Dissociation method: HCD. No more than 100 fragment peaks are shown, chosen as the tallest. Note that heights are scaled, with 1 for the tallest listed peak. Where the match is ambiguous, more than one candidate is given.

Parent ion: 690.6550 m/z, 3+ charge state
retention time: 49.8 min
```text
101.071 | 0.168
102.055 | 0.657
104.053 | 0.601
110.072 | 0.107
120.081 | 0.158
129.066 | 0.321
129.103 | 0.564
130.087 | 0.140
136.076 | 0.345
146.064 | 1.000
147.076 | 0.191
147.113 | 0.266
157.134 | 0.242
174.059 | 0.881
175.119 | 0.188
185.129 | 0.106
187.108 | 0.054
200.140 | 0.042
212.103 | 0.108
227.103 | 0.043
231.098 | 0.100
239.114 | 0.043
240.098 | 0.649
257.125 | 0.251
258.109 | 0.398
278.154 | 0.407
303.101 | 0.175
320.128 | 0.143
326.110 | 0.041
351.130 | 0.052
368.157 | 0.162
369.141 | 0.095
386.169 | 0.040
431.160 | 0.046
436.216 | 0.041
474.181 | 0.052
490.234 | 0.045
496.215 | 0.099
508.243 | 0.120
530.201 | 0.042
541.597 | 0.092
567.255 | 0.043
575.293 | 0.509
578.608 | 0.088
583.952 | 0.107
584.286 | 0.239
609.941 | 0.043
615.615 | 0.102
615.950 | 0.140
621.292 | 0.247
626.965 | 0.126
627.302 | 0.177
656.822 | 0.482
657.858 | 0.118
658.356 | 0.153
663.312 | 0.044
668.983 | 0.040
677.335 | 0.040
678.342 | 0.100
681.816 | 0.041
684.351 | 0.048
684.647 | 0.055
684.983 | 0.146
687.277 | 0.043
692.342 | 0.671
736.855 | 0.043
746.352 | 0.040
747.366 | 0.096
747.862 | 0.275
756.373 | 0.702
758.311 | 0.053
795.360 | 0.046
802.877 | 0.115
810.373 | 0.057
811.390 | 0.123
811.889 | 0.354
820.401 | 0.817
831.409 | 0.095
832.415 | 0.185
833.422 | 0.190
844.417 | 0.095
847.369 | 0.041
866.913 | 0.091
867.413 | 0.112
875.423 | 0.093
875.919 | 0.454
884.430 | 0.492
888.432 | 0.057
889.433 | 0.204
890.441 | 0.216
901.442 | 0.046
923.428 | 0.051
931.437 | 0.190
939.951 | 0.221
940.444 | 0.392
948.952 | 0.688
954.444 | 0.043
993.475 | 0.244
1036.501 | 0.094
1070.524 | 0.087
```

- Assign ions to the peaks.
  y1 +K: 147.113
y2 +M: 278.154
y4 +TE: 508.243
y8: 993.475
y9^2 +R: 575.293
y10^2 +Y: 656.822
y11^2 +A: 692.342
y12^2 +Q: 756.373
y13^2 +Q: 820.401
y14^2 +Q: 884.430
y15^2 +E: 948.952
b1 +(+42.01)-M: 174.059
b2 +E: 303.101
b3 +Q: 431.160
b5 +QQ: 687.277
b6 +A: 758.311
y1-H2O: 129.103
y1-NH3: 130.087
y4-H2O: 490.234
y12-H2O^2: 747.366
y12-NH3^2: 747.862
y13-H2O^2: 811.390
y13-NH3^2: 811.889
y14-H2O^2: 875.423
y14-NH3^2: 875.919
y15-H2O^2: 939.951
y15-NH3^2: 940.444
a1: 146.064
p-H2O^3: 684.647
p-NH3^3: 684.983
int. PE: 227.103
int. TE: 231.098
int. EQ-H2O: 240.098
int. QQ: 257.125
int. EQ: 258.109
int. EQQ-H2O: 368.157
int. EQQ: 386.169
Q immonium: 101.071
E immonium: 102.055
M immonium: 104.053
Y immonium: 136.076

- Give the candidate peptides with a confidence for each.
  (+42.01)-MEQQQAYRPEMKTEMK - 0.99

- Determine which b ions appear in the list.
  b1, b2, b3, b5 and b6.

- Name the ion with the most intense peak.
  m/z 146.064: a1, the first residue (M), charge 1+, minus CO.